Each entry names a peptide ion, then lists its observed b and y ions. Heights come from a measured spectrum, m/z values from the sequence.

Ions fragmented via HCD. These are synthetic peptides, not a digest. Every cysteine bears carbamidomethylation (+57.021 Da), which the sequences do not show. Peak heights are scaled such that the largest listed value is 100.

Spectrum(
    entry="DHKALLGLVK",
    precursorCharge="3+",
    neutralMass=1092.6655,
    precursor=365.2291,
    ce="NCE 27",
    mz=np.array([147.1128, 180.1363, 226.6162, 246.1812, 253.0931, 265.1891, 283.1583, 339.7003, 359.2653, 368.2110, 381.1881, 416.2867, 421.2971, 424.7531, 452.2252, 489.8266, 529.3708, 565.3093, 642.4549, 678.3933, 713.4920, 735.4148, 848.4988]),
    i=np.array([33.01, 2.00, 1.00, 32.01, 24.00, 8.00, 12.00, 8.00, 7.00, 4.00, 7.00, 100.00, 5.00, 7.00, 25.00, 2.00, 28.00, 18.01, 2.00, 2.00, 2.00, 6.00, 5.00]),
    assignment=["y1", "y3 2+", "b4 2+", "y2", "b2", "y5 2+", "b5 2+", "b6 2+", "y3", "b7 2+", "b3", "y4", "y8 2+", "b8 2+", "b4", "y9 2+", "y5", "b5", "y6", "b6", "y7", "b7", "b8"]
)

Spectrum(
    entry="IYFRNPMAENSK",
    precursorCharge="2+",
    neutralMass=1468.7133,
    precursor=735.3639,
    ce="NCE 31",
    mz=np.array([147.1128, 234.1448, 277.1547, 348.1878, 396.2136, 461.7338, 477.2303, 497.2524, 548.2675, 561.7737, 580.3242, 597.2902, 662.3112, 678.8219, 679.3079, 694.3671, 776.3607, 791.4199, 890.4036, 922.4604, 993.4975, 1046.5048, 1122.5400, 1193.5731, 1236.5830, 1323.6150, 1356.6365]),
    i=np.array([87.01, 91.99, 30.00, 62.01, 6.00, 4.00, 34.01, 4.00, 40.99, 7.00, 30.00, 28.00, 16.00, 41.99, 33.01, 79.00, 36.01, 8.00, 14.00, 47.00, 75.00, 8.00, 100.00, 22.00, 50.98, 28.00, 6.00]),
    assignment=["y1", "y2", "b2", "y3", "b6 2+", "b7 2+", "y4", "b8 2+", "y5", "b9 2+", "b4", "y10 2+", "b11 2+", "y11 2+", "y6", "b5", "y7", "b6", "y8", "b7", "b8", "y9", "b9", "y10", "b10", "b11", "y11"]
)

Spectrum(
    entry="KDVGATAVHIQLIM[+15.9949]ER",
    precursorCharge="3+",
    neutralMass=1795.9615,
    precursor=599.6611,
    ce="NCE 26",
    mz=np.array([244.1292, 343.1976, 400.2191, 440.2378, 451.1969, 459.7575, 496.7798, 528.2869, 560.8091, 564.2810, 613.3397, 617.3511, 663.8635, 677.3651, 699.3821, 727.8928, 742.4094, 777.4271, 805.4236, 834.9406, 879.4683, 918.5077, 1055.5667]),
    i=np.array([13.89, 11.11, 5.55, 55.57, 2.78, 5.55, 16.66, 19.45, 13.89, 13.89, 11.11, 11.11, 11.11, 16.66, 8.33, 69.43, 22.22, 66.65, 38.89, 100.00, 11.11, 22.22, 8.33]),
    assignment=["b2", "b3", "b4", "b9 2+", "y3", "y7 2+", "b10 2+", "y8 2+", "b11 2+", "y4", "y10 2+", "b12 2+", "y11 2+", "y5", "y12 2+", "y13 2+", "b8", "y14 2+", "y6", "y15 2+", "b9", "y7", "y8"]
)

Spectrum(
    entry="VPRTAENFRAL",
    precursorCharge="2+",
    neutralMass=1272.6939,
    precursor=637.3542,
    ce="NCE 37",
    mz=np.array([132.1019, 203.1390, 353.2296, 506.3085, 536.2883, 539.2936, 571.8069, 587.8200, 620.3515, 654.3569, 749.3940, 768.3999, 820.4312, 915.4683, 921.4789]),
    i=np.array([9.09, 18.18, 18.18, 9.09, 72.71, 27.27, 18.18, 63.62, 36.35, 45.46, 18.18, 54.54, 27.27, 18.18, 100.00]),
    assignment=["y1", "y2", "b3", "y4", "b9 2+", "y9 2+", "b10 2+", "y10 2+", "y5", "b6", "y6", "b7", "y7", "b8", "y8"]
)

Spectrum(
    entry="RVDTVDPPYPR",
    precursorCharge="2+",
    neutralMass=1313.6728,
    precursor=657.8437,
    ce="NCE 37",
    mz=np.array([175.1190, 256.1768, 272.1717, 371.2037, 435.2350, 472.2514, 532.2878, 571.3198, 629.3406, 686.3468, 783.3995]),
    i=np.array([2.00, 1.00, 4.00, 13.00, 1.00, 5.00, 3.00, 4.00, 100.00, 64.99, 1.00]),
    assignment=["y1", "b2", "y2", "b3", "y3", "b4", "y4", "b5", "y5", "b6", "b7"]
)

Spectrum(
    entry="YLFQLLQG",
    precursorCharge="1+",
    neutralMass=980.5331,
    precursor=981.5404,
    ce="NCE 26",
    mz=np.array([204.0979, 277.1547, 317.1819, 424.2231, 430.2660, 552.2817, 558.3246, 665.3657, 705.3930, 778.4498, 906.5084]),
    i=np.array([27.00, 56.98, 15.00, 26.00, 13.00, 81.98, 18.01, 100.00, 8.00, 40.99, 6.00]),
    assignment=["y2", "b2", "y3", "b3", "y4", "b4", "y5", "b5", "y6", "b6", "b7"]
)

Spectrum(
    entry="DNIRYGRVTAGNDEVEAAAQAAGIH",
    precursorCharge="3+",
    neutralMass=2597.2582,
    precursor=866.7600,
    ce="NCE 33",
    mz=np.array([156.0768, 230.0771, 269.1608, 326.1823, 397.2194, 438.2278, 468.2565, 499.2623, 659.3365, 667.3522, 716.8500, 781.3713, 809.4265, 830.9055, 895.4268, 930.9454, 966.4639, 1001.9825, 1066.0118, 1101.5304, 1137.0490, 1165.5596, 1222.1017]),
    i=np.array([100.00, 3.00, 7.00, 10.00, 6.00, 1.00, 4.00, 1.00, 2.00, 1.00, 15.00, 7.00, 1.00, 3.00, 7.00, 5.00, 7.00, 6.00, 6.00, 3.00, 2.00, 10.00, 3.00]),
    assignment=["y1", "b2", "y2", "y3", "y4", "b7 2+", "y5", "b4", "b12 2+", "y7", "b13 2+", "b14 2+", "y9", "b15 2+", "b16 2+", "b17 2+", "b18 2+", "b19 2+", "b20 2+", "b21 2+", "b22 2+", "b23 2+", "b24 2+"]
)

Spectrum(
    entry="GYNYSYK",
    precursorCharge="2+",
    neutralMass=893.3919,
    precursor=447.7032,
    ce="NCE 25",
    mz=np.array([147.1128, 221.0921, 310.1761, 335.1350, 337.6609, 397.2082, 419.1925, 560.2715, 674.3144]),
    i=np.array([5.00, 18.99, 8.00, 5.00, 1.00, 14.00, 6.00, 23.00, 100.00]),
    assignment=["y1", "b2", "y2", "b3", "y5 2+", "y3", "y6 2+", "y4", "y5"]
)

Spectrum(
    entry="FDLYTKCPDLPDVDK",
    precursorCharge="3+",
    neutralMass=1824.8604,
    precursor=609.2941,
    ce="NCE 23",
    mz=np.array([147.1128, 263.1026, 287.1476, 361.2082, 376.1867, 449.7295, 464.7153, 529.7448, 539.2500, 570.7551, 573.2878, 593.7922, 627.2972, 644.3161, 686.3719, 725.8478, 782.3898, 801.3989, 839.9033, 898.4517, 928.4233, 1058.4823]),
    i=np.array([2.00, 50.00, 9.00, 3.00, 21.00, 9.00, 2.00, 2.00, 2.00, 7.00, 28.00, 12.00, 3.00, 48.00, 8.00, 79.00, 100.00, 3.00, 37.01, 18.01, 3.00, 8.00]),
    assignment=["y1", "b2", "y5 2+", "y3", "b3", "y8 2+", "b7 2+", "y9 2+", "b4", "b9 2+", "y5", "y10 2+", "b10 2+", "y11 2+", "y6", "y12 2+", "y13 2+", "y7", "y14 2+", "y8", "b7", "y9"]
)

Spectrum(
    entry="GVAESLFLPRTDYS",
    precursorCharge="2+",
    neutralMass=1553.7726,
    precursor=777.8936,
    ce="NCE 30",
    mz=np.array([106.0499, 157.0972, 228.1343, 269.1132, 357.1768, 444.2089, 557.2930, 641.2889, 704.3614, 738.3417, 817.4454, 851.4258, 998.4942, 1111.5782, 1198.6102, 1286.6740, 1327.6528, 1398.6899]),
    i=np.array([1.00, 24.00, 23.00, 5.00, 12.00, 6.00, 7.00, 4.00, 4.00, 100.00, 2.00, 46.00, 79.00, 21.00, 32.01, 3.00, 6.00, 2.00]),
    assignment=["y1", "b2", "b3", "y2", "b4", "b5", "b6", "y5", "b7", "y6", "b8", "y7", "y8", "y9", "y10", "b12", "y11", "y12"]
)

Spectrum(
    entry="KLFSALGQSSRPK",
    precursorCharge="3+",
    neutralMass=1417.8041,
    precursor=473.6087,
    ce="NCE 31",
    mz=np.array([147.1128, 242.1863, 244.1656, 287.6690, 330.7076, 351.6983, 380.2090, 389.2547, 400.2667, 436.7511, 472.2696, 476.2867, 487.2987, 515.7856, 547.3239, 574.3307, 588.3302, 589.3198, 636.8566, 645.8619, 660.4079, 702.3893, 717.4294, 759.4108, 845.4880, 872.4948, 943.5320, 1030.5640]),
    i=np.array([21.00, 5.00, 14.00, 11.00, 1.00, 6.00, 18.99, 5.00, 7.00, 12.00, 7.00, 7.00, 30.00, 15.00, 72.02, 100.00, 2.00, 34.01, 4.00, 18.99, 21.00, 21.00, 12.00, 66.99, 3.00, 10.00, 4.00, 7.00]),
    assignment=["y1", "b2", "y2", "y5 2+", "b6 2+", "y6 2+", "y7 2+", "b3", "y3", "y8 2+", "y9 2+", "b4", "y4", "y10 2+", "b5", "y5", "b11 2+", "y11 2+", "b12 2+", "y12 2+", "b6", "y6", "b7", "y7", "b8", "y8", "y9", "y10"]
)